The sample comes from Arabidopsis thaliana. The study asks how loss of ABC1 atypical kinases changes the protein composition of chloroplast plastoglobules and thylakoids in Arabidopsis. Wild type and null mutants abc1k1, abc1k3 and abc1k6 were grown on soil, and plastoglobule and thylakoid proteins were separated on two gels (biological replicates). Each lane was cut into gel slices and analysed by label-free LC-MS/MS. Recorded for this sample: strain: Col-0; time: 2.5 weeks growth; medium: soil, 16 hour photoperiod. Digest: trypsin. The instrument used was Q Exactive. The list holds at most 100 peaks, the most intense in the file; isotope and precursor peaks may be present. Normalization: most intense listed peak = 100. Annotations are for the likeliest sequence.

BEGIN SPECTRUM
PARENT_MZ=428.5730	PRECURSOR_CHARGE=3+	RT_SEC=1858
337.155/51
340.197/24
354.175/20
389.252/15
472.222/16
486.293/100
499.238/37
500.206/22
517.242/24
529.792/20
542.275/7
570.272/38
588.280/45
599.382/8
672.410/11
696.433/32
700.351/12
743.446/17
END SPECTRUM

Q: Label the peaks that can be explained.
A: y4 486.293; y5 +L 599.382; y6 +P 696.433; y9++ +QYA 529.792; b3 +QPQ 354.175; b4 +Y 517.242; b5 +A 588.280; b3-NH3 337.155; b4-H2O 499.238; b4-NH3 500.206; b5-H2O 570.272

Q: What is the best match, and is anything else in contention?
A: QPQYAPLPIEK
Confidence in the match: confident, 99%

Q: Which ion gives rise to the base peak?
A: Ion y4 is the peak at m/z 486.293: the last 4 residues (PIEK), charge 1+.

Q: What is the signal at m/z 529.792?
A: You are looking at y9++ at m/z 529.792, which corresponds to the last 9 residues (QYAPLPIEK), charge 2+.

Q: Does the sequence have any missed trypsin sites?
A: No missed sites.